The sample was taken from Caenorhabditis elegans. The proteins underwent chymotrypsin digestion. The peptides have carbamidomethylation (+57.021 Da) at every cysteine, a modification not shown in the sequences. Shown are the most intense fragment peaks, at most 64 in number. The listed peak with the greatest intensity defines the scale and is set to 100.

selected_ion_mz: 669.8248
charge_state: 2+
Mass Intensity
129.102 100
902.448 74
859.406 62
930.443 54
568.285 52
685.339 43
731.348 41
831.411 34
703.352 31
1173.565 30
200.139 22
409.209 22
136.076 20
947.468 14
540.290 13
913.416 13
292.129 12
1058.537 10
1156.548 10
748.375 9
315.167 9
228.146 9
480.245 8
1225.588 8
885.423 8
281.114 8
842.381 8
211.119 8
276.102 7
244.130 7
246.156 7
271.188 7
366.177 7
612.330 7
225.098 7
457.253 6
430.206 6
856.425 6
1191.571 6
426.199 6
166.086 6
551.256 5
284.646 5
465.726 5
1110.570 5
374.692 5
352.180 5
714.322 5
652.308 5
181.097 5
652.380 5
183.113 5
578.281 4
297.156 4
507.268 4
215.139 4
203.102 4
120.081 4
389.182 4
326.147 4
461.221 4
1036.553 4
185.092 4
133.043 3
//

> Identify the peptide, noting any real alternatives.
ARDPQYQAKDF
Confidence in the match: 99%
Not ruled out: nothing close

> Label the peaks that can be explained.
120.081 [F immonium], 136.076 [Y immonium], 166.086 [y1], 200.139 [int(AK)], 211.119 [b2-NH3], 228.146 [b2], 244.130 [int(KD)], 281.114 [y2], 284.646 [b5^2], 292.129 [int(QY)], 315.167 [int(AKD)], 326.147 [b3-NH3], 366.177 [b6^2], 389.182 [int(PQY)], 409.209 [y3], 430.206 [b7^2], 465.726 [b8^2], 480.245 [y4], 540.290 [a5], 551.256 [b5-NH3], 568.285 [b5], 578.281 [b10-H2O^2], 703.352 [a6], 714.322 [b6-NH3], 731.348 [b6], 831.411 [a7], 842.381 [b7-NH3], 859.406 [b7], 902.448 [a8], 913.416 [b8-NH3], 930.443 [b8], 1058.537 [b9], 1156.548 [b10-NH3], 1173.565 [b10]

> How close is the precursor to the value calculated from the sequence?
Theoretical m/z = 669.8255, thus error = -1.0 ppm.

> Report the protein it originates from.
Probable 3-hydroxyisobutyrate dehydrogenase, mitochondrial (B0250.5, Q9XTI0), residues 277 to 287.

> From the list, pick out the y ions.
y1, y2, y3 and y4.